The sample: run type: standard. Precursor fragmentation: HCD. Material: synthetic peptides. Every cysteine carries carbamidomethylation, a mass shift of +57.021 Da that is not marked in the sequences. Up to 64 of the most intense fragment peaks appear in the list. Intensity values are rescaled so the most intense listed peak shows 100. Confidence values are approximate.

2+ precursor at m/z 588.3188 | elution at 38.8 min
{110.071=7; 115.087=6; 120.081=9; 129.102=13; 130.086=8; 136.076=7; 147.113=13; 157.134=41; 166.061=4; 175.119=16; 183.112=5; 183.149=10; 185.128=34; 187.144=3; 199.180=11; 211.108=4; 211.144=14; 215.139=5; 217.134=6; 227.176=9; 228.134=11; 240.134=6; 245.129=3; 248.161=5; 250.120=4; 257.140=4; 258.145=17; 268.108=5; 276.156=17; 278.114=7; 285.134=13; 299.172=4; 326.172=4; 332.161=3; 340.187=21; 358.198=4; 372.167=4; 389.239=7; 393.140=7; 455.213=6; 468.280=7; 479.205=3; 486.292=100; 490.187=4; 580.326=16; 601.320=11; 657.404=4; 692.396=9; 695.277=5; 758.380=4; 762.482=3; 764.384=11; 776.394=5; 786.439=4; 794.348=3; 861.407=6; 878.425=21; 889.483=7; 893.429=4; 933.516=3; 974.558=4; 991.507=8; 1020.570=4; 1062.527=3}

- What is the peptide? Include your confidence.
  {"LAINYDPLEK": 0.99}

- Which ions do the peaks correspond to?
  m/z 129.10: y1-H2O
m/z 130.09: y1-NH3
m/z 136.08: imm Y
m/z 147.11: y1
m/z 157.13: a2
m/z 183.15: internal PL-CO
m/z 185.13: b2
m/z 211.14: internal PL
m/z 228.13: internal IN
m/z 250.12: internal NY-CO
m/z 258.15: y2-H2O
m/z 276.16: y2
m/z 278.11: internal NY
m/z 299.17: internal AIN
m/z 326.17: internal DPL
m/z 340.19: internal PLE
m/z 389.24: y3
m/z 393.14: internal NYD
m/z 455.21: internal DPLE
m/z 468.28: y4-H2O
m/z 486.29: y4
m/z 601.32: y5
m/z 764.38: y6
m/z 861.41: y7-NH3
m/z 878.43: y7
m/z 991.51: y8